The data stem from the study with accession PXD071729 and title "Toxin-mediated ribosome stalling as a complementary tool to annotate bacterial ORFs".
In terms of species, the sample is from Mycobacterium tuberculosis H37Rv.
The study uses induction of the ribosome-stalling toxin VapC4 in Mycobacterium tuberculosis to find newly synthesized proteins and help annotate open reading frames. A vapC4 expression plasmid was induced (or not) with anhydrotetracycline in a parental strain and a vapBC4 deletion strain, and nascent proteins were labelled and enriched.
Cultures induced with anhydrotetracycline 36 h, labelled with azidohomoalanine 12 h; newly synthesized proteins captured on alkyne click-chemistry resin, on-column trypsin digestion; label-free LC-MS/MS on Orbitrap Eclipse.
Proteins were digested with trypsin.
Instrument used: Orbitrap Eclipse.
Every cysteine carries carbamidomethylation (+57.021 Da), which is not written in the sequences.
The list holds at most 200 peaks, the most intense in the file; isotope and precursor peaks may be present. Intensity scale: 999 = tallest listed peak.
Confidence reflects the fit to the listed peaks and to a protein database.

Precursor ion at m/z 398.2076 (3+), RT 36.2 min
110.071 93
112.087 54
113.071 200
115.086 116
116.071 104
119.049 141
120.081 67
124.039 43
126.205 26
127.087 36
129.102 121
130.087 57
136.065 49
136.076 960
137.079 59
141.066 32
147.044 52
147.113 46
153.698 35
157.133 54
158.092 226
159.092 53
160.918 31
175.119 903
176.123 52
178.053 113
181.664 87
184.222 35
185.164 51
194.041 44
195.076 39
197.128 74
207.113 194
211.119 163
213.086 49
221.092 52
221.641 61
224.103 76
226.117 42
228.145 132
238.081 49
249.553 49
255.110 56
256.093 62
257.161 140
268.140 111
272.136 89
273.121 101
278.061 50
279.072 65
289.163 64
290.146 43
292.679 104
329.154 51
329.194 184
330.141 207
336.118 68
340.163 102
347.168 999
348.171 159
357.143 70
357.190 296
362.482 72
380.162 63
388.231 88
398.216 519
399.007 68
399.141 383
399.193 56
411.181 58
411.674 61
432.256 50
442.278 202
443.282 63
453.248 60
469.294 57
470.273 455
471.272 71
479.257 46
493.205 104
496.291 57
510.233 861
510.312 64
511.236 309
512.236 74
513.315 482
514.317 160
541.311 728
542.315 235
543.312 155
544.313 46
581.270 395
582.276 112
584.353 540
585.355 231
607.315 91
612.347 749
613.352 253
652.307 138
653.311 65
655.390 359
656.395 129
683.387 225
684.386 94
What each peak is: y1+ +R (175.119); y2+ +D (290.146); y3+ +G (347.168); y4+ +Y (510.233); y5+ +A (581.270); y6+ +A (652.307); b2+ +AR (228.145); b3+ +E (357.190); b4+ +L (470.273); b5+ +A (541.311); b6+ +A (612.347); b7+ +A (683.387); y1-NH3+ (158.092); y2-H2O+ (272.136); y2-NH3+ (273.121); y3-H2O+ (329.154); y3-NH3+ (330.141); y4-NH3+ (493.205); b2-NH3+ (211.119); b3-NH3+ (340.163); b4-NH3+ (453.248); a3+ (329.194); a4+ (442.278); a5+ (513.315); a6+ (584.353); a7+ (655.390); YG internal (221.092); YGD internal (336.118); imm. R-NH3 (112.087); imm. Y (136.076); imm. Y 13C (137.079); y1+ 13C (176.123); y3+ 13C (348.171); a4+ 13C (443.282); b4+ 13C (471.272); y4+ 13C (511.236); y4+ 13C2 (512.236); a5+ 13C (514.317); b5+ 13C (542.315); y5+ 13C (582.276); a6+ 13C (585.355); b6+ 13C (613.352); y6+ 13C (653.311); a7+ 13C (656.395); b7+ 13C (684.386)
ID: ARELAAAYGDR
Reliability: very strong, 99%
Modifications: none
Molecular formula: C50H81N17O17
Matched intensity: 71%
Cleavages seen: 9 of 10
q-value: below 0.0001
Precursor neutral mass: 1191.601 Da